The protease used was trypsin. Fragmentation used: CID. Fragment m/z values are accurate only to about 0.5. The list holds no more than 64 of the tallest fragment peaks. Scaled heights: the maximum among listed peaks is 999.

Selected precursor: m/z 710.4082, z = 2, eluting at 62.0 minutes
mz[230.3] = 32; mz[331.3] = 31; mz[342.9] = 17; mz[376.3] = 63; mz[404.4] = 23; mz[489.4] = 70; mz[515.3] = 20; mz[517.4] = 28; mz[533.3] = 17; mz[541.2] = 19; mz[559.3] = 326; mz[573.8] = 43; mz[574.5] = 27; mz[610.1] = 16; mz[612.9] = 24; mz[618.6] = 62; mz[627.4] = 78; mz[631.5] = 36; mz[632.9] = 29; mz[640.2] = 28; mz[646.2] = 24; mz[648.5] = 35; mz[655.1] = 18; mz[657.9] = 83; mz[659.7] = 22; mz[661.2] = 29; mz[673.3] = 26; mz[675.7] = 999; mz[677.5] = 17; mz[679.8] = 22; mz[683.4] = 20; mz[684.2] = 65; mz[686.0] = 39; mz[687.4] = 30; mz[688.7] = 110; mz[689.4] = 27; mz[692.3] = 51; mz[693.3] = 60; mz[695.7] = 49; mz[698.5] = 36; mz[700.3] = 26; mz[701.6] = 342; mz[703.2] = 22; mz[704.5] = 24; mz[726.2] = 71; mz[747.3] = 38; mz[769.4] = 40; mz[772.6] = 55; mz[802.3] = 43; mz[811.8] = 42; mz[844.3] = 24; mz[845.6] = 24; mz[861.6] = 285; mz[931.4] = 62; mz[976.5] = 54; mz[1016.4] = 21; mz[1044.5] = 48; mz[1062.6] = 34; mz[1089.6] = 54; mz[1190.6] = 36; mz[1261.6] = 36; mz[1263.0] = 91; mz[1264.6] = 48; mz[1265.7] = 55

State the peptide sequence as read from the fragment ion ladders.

The precursor at m/z 710.4082, charge 2+, has a neutral mass of 1418.802 Da.

y fragments, read from the C-terminus, starting with one water and one proton (19.018):
y1 376.3: +357.3 = K(+229.16)
y2 489.4: +113.1 = L/I
y? 861.6: +372.2 = perhaps W + W
y? 976.5: +114.9 = D
y? 1089.6: +113.1 = L/I
From the last y ion to the intact peptide (MH+): 330.2 = T with the terminal +229.16

b series, read from the N-terminus, starting from a proton (1.007):
b1 331.3: +330.3 = T with the terminal +229.16
b3 559.3: +228.0 = perhaps D + L/I, or E + V, or M + P, or N + N (order unknown)
b4 673.3: +114.0 = N
b5 802.3: +129.0 = E
b6 931.4: +129.1 = E
b7 1044.5: +113.1 = L/I
Step from the final b ion to the whole peptide (MH+ - H2O): 357.3 = K(+229.16)

With a calculated mass of 1418.802 Da, [TMT6plex]-TLDNEELK[TMT6plex] is the matched peptide. Telling L from I takes more than these masses.

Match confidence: 99%
Matched peaks:
701.6 → p-H2O++
559.3 → b3
861.6 → y5
489.4 → y2
376.3 → y1
931.4 → b6
976.5 → y6
1089.6 → y7
1044.5 → b7
802.3 → b5
331.3 → b1
673.3 → b4
541.2 → b3-H2O